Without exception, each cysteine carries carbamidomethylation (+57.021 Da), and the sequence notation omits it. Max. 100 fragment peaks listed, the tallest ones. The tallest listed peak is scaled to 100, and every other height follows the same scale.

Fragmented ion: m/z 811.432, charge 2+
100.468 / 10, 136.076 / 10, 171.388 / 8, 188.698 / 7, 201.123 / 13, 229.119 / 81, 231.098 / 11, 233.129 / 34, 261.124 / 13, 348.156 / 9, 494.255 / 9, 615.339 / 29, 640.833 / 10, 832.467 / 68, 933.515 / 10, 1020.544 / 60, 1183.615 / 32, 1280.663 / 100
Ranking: {"VEIPYSTPNSFVLR": "fairly high"}
Molecular formula: C75H116N18O22
Share of listed intensity explained: 86%
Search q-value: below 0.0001
Protein match: Oncostatin-M-specific receptor subunit beta (Osmr, O70458)
Precursor neutral mass: 1620.849 Da
Fragment matches: 136.076 [immonium Y], 201.123 [a2], 229.119 [b2], 233.129 [internal PY-CO], 261.124 [internal PY], 348.156 [internal PYS], 640.833 [y11^2], 832.467 [y7], 933.515 [y8], 1020.544 [y9], 1183.615 [y10], 1280.663 [y11]

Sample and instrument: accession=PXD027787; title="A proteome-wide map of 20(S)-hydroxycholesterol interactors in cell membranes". The analysed material came from Mus musculus. The sample: strain: NIH3T3; material: cell lysate; extract: biotinylated 20(S)-hydroxycholesterol probe pulldown. The digest was prepared with trypsin. Fragmentation method: HCD.